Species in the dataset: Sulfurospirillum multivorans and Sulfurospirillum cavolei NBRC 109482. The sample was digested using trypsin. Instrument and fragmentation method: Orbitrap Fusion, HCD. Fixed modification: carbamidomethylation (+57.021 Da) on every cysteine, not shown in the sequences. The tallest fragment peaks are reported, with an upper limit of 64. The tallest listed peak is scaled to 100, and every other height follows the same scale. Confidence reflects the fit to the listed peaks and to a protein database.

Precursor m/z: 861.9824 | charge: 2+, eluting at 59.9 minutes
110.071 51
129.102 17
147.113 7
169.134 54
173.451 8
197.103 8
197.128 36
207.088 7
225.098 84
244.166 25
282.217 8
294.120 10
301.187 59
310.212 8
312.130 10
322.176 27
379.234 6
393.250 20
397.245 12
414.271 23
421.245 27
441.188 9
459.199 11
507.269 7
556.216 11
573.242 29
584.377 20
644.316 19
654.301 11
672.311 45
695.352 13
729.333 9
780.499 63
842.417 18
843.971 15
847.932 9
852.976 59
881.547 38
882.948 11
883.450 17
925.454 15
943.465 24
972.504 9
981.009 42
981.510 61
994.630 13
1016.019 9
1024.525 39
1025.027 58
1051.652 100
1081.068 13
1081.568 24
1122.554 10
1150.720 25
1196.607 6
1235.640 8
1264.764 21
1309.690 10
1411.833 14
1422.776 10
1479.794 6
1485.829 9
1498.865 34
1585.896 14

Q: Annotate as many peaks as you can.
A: y1+ 147.11 | y2+ 244.17 | y3+ 301.19 | y4+ 414.27 | y6+ 584.38 | y8+ 780.50 | y9+ 881.55 | y10+ 994.63 | y11+ 1051.65 | y12+ 1150.72 | y13+ 1264.76 | y14+ 1411.83 | y15+ 1498.87 | y16+ 1585.90 | b2+ 225.10 | b3+ 312.13 | b4+ 459.20 | b5+ 573.24 | b6+ 672.31 | b7+ 729.33 | b8+ 842.42 | b9+ 943.47 | b12+ 1196.61 | b13+ 1309.69 | b14+ 1422.78 | b15+ 1479.79 | y1-H2O+ 129.10 | y4-NH3+ 397.25 | b2-H2O+ 207.09 | b3-H2O+ 294.12 | b4-H2O+ 441.19 | b5-NH3+ 556.22 | b6-H2O+ 654.30 | b9-H2O+ 925.45 | b11-NH3+ 1122.55 | a2+ 197.10 | a6+ 644.32 | precursor-H2O++ 852.98 | internal PV-CO 169.13 | internal PV 197.13 | Imm-H 110.07

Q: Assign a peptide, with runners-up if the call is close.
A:
#1 HSSFNVGLTPVGLIGPK - confident

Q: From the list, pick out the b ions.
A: b2, b3, b4, b5, b6, b7, b8, b9, b12, b13, b14 and b15.

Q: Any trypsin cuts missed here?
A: No missed sites.

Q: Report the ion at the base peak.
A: For m/z 1051.652, the assignment is y11+: the last 11 residues (GLTPVGLIGPK), charge 1+.